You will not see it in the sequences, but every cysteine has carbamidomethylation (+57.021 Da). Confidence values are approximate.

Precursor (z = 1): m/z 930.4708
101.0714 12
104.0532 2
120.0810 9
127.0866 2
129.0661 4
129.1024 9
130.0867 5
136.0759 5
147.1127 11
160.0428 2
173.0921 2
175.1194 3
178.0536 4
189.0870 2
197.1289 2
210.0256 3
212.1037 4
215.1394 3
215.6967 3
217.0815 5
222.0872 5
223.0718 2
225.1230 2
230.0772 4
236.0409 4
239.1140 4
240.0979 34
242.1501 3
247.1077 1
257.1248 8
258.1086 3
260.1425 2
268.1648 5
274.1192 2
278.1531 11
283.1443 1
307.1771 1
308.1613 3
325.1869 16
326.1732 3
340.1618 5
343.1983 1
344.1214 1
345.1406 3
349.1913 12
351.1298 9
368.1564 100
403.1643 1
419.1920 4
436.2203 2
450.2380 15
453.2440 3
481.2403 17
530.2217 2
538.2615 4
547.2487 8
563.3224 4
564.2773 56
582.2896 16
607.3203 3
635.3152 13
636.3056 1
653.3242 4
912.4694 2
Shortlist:
#1 (-17.03)-QQQLTAMK (prob. 0.99)
Chemical formula: C39H67N11O13S
Intensity explained: 74%
Cleavages seen: 6 of 7
Measured neutral mass: 929.464 Da
Order not fixed by the main ion series: Q1-Q2
Ion assignments: 147.1127 y1, 278.1531 y2, 349.1913 y3, 450.2380 y4, 563.3224 y5, 240.0979 b2, 368.1564 b3, 481.2403 b4, 582.2896 b5, 653.3242 b6, 129.1024 y1-H2O, 260.1425 y2-H2O, 564.2773 b5-H2O, 635.3152 b6-H2O, 212.1037 a2, 340.1618 a3, 453.2440 a4, 173.0921 internal-TA, 197.1289 internal-LT-H2O, 215.1394 internal-LT, 242.1501 internal-QL, 257.1248 internal-QQ, 325.1869 internal-QLT-H2O, 343.1983 internal-QLT, 101.0714 immonium Q, 104.0532 immonium M

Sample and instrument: Source species: Mus musculus. Protease: trypsin. Instrument of acquisition: Q Exactive HF.